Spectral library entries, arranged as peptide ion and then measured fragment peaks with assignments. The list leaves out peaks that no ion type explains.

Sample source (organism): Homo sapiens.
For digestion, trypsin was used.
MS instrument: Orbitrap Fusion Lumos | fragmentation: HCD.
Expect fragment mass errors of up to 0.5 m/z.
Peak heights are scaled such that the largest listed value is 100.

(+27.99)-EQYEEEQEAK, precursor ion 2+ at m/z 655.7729
129.2 39 y1-18
136.2 33 Imm-Y
147.1 24 y1
158.0 35 b1
200.3 8 y2-18
218.2 36 y2
258.2 28 a2
268.1 47 b2-18
286.1 98 b2
329.2 22 y3-18
347.2 27 y3
421.2 9 a3
431.2 7 b3-18
449.2 20 b3
457.3 6 y4-18
458.2 17 y4-17
475.3 21 y4
560.2 13 b4-18
578.3 6 b4
604.4 35 y5
605.4 8 y5+i
647.0 12 p-18(2+)
715.4 11 y6-18
733.4 66 y6
734.3 23 y6+i
862.5 100 y7
863.5 33 y7+i
1025.6 82 y8
1026.6 32 y8+i
Reliability: 0.90